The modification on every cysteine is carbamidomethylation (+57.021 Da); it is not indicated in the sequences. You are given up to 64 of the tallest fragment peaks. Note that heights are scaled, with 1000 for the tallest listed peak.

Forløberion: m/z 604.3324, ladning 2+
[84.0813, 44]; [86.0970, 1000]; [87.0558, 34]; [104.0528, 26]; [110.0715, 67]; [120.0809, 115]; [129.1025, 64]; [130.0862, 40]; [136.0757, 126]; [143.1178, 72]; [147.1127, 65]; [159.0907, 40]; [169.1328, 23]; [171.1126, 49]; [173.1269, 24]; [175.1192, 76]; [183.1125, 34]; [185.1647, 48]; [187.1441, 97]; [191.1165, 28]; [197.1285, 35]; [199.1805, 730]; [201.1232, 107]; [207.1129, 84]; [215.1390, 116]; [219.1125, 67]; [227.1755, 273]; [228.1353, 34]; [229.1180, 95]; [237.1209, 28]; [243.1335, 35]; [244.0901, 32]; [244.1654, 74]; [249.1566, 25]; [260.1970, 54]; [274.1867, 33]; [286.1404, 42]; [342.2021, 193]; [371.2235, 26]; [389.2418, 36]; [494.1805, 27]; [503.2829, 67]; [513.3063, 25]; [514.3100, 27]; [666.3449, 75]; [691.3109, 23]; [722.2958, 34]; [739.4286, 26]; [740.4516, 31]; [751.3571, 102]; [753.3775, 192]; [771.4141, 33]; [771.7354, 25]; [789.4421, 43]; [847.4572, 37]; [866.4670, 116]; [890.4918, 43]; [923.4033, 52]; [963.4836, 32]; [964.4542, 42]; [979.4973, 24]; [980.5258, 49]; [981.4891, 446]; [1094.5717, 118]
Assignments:
147.1127  y1
260.1970  y2
389.2418  y3
503.2829  y4
666.3449  y5
753.3775  y6
866.4670  y7
981.4891  y8
1094.5717  y9
227.1755  b2
342.2021  b3
129.1025  y1-18
130.0862  y1-17
963.4836  y8-18
964.4542  y8-17
199.1805  a2
173.1269  int. LS-28
183.1125  int. LS-18
201.1232  int. LS
215.1390  int. EL-28
229.1180  int. LD
243.1335  int. EL
84.0813  immonium K-17
86.0970  immonium L/I
87.0558  immonium N
136.0757  immonium Y
Leading candidate: ILDLSYNELK - 99%
Modifications: none | Share of listed intensity explained: 71% | Source protein: Insulin-like growth factor-binding protein complex acid labile subunit (PSYICH_LOCUS2469, A0A9P0CKG2) | Protein positions: 183-192 | Organism: Psylliodes chrysocephalus | Measured neutral mass: 1206.650 Da | Order not fixed by the main ion series: none

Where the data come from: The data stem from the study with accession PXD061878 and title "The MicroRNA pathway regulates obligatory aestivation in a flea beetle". Species of origin: Psylliodes chrysocephalus. Sample details: material: whole body, adult females (pool of 4). Digestion was done with trypsin. Mass spectrometer: Q Exactive. Fragmentation method: HCD.